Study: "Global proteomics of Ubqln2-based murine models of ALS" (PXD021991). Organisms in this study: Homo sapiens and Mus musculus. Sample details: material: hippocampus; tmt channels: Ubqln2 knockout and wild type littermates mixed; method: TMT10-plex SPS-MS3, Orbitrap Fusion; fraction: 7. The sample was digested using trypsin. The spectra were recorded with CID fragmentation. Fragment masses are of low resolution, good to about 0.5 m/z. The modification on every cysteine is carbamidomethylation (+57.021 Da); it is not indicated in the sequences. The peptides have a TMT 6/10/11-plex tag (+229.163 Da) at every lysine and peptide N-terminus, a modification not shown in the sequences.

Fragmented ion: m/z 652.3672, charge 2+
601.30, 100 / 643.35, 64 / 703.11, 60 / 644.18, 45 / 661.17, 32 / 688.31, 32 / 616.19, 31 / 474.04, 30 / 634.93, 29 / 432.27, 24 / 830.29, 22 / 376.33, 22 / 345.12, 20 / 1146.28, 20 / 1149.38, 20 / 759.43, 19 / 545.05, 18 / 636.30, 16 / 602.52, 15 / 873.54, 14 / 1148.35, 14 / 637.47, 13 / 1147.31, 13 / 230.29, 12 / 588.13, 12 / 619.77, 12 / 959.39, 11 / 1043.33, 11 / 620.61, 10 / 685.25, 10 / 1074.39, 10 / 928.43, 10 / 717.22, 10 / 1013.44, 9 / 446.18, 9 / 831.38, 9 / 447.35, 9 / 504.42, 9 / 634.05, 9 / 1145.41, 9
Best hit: DEAASPGAK
How sure: 0.99
Modified residues: only the fixed ones
Chemical formula: C50[13C]8H96N12[15N]2O19
Calculated monoisotopic mass: 1302.7185 Da
Explained intensity: 56%
Backbone bonds with an ion: 7 of 8
Source protein: Transcription factor 20 (Tcf20, Q9EPQ8)
Location: 608-616
Organism: Mus musculus
Stretches of unproven order: G7-A8
Annotation: 376.33 = y1, 504.42 = y3, 601.30 = y4, 688.31 = y5, 759.43 = y6, 830.29 = y7, 959.39 = y8, 345.12 = b1, 474.04 = b2, 545.05 = b3, 616.19 = b4, 703.11 = b5, 928.43 = b8, 685.25 = b5-H2O, 446.18 = a2, 643.35 = parent-H2O²⁺, 831.38 = y7 iso1